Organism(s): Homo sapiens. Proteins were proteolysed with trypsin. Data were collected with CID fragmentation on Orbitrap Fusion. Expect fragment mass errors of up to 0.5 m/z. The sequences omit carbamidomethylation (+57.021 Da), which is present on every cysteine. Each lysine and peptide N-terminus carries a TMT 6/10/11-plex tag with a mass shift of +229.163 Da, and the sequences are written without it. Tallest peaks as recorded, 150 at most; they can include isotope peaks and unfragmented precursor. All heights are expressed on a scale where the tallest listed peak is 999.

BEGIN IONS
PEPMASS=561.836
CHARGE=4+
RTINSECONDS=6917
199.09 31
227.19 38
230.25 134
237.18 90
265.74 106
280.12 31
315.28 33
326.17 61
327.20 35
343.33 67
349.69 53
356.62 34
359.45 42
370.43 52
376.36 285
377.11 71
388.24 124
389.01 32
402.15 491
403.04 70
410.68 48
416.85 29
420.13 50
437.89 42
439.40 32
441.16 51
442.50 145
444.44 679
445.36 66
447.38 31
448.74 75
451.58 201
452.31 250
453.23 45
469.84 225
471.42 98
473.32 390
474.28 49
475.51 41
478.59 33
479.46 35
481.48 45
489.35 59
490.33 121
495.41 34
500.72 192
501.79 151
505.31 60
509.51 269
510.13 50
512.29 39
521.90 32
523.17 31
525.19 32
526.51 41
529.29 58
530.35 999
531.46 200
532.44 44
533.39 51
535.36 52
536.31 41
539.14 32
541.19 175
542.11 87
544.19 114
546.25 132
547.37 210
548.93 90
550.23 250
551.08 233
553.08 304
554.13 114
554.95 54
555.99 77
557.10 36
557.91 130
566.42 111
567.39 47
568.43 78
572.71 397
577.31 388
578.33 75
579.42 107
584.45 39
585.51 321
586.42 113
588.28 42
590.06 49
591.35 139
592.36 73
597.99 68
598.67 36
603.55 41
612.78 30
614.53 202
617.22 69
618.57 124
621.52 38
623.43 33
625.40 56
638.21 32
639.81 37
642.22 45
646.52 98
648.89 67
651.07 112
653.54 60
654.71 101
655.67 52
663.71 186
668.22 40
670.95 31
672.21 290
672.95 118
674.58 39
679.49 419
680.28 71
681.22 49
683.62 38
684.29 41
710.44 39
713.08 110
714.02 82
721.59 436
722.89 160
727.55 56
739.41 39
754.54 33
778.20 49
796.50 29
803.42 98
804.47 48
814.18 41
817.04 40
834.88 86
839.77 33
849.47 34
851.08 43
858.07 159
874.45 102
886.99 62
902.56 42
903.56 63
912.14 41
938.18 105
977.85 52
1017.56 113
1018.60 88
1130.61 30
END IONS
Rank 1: ISM[Oxidation]PEVDLNLKGPK
Reliability: 98%
Alternative assignments: none
PTMs: oxidation on M3
Molecular formula: C92[13C]12H177N20[15N]3O28S
Calculated monoisotopic mass: 2243.3168 Da
Cleavages seen: 10 of 13
Protein match: Neuroblast differentiation-associated protein AHNAK (AHNAK, Q09666)
Labelled peaks: y1 at 376.36, y2 at 473.32, y2²⁺ at 237.18, y3 at 530.35, y3²⁺ at 265.74, y4²⁺ at 444.44, y7²⁺ at 614.53, y8²⁺ at 672.21, y9²⁺ at 721.59, y11²⁺ at 834.88, b1 at 343.33, b3 at 577.31, b5 at 803.42, b6 at 902.56, b7 at 1017.56, b7²⁺ at 509.51, b8 at 1130.61, b10²⁺ at 679.49, b11²⁺ at 858.07, a2 at 402.15, y2 isotope at 474.28, y3 isotope at 531.46, b3 isotope at 578.33, b5 isotope at 804.47, b7 isotope at 1018.60